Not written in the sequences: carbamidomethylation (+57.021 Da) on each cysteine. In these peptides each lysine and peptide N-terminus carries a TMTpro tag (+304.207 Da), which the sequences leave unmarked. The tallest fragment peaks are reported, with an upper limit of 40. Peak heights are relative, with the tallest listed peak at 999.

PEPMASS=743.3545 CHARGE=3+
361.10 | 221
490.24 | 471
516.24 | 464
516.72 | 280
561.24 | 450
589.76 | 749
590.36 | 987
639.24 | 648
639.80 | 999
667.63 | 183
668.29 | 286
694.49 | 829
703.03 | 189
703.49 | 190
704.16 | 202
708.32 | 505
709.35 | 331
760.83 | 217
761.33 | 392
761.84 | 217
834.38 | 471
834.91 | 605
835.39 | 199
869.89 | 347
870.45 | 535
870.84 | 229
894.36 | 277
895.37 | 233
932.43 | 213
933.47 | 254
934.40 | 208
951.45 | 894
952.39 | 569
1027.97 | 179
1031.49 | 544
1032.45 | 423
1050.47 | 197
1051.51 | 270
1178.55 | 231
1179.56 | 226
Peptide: YGYDEVFVGDAFAEDAR, probability 99%
Modified residues: only the fixed ones
Calculated mass: 2227.0394 Da
Explained intensity: 49%
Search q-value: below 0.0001
Protein match: Quinone oxidoreductase (KY5_4594c, A0A291QDC8)
Position in protein: 182-198
Organism: Streptomyces formicae
Neutral mass: 2227.042 Da
Order taken from the database: Y1-E5, D10-A11, D15-A16
What each peak is: 361.10: y3+, 490.24: y4+, 561.24: y5+, 708.32: y6+, 894.36: y8+, 951.45: y9+, 1050.47: y10+, 932.43: b5+, 1031.49: b6+, 1178.55: b7+, 639.80: b8++, 668.29: b9++, 760.83: b11++, 834.38: b12++, 869.89: b13++, 1027.97: b16++, 516.72: y10-H2O++ or b6++, 952.39: y9+ 13C, 1032.45: b6+ 13C

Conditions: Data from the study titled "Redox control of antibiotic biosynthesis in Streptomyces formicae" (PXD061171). Sampled organism(s): Streptomyces formicae. Recorded for this sample: material: whole-cell biomass; medium: SFM agar; time: 5 days growth. Cleavage enzyme: trypsin. The instrument in this experiment was Orbitrap Eclipse; ions were fragmented by CID. Expect fragment mass errors of up to 0.5 m/z.